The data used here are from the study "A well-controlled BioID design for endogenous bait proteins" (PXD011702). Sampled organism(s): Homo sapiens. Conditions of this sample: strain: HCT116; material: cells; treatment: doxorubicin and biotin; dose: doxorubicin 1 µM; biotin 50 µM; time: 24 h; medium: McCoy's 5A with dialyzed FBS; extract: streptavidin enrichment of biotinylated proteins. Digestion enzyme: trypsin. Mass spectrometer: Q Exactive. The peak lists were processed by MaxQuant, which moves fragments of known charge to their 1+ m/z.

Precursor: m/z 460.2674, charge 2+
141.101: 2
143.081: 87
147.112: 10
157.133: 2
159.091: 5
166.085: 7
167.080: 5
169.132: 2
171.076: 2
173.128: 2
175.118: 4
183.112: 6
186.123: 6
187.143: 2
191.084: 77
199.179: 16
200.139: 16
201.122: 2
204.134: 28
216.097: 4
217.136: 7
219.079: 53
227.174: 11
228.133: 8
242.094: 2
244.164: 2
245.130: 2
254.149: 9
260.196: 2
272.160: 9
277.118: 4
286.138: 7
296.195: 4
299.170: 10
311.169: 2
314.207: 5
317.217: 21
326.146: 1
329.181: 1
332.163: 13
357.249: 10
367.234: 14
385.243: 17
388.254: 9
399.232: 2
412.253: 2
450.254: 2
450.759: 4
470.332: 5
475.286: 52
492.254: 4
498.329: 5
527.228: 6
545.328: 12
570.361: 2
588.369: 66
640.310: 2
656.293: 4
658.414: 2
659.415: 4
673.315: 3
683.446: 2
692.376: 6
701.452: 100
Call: SMLLSAIGK
Reliability: very strong
PTMs: none
Formula: C40H74N10O12S
Precursor error: -0.6 ppm
Cleavages seen: 7 of 8
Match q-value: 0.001
Protein match: ATP-binding cassette sub-family F member 2 (ABCF2, Q9UG63)
Residues: 125-133
Protein's organism: Homo sapiens
Precursor neutral mass: 918.520 Da
Residues the ladder does not order: S1-M2
Annotation: 701.452 y7 | 191.084 a2 | 588.369 y6 | 219.079 b2 | 475.286 y5 | 204.134 y2 | 317.217 y3 | 385.243 internal LLSA | 199.179 internal LL-CO | 332.163 b3 | 227.174 internal LL | 147.112 y1 | 272.160 internal LSA | 388.254 y4 | 254.149 internal LSA-H2O | 217.136 internal ML-CO | 186.123 y2-H2O | 183.112 internal LS-H2O | 314.207 internal LLS | 296.195 internal LLS-H2O | 245.130 internal ML | 201.122 internal LS | 570.361 y6-H2O | 173.128 internal LS-CO | 683.446 y7-H2O | 329.181 internal SAIG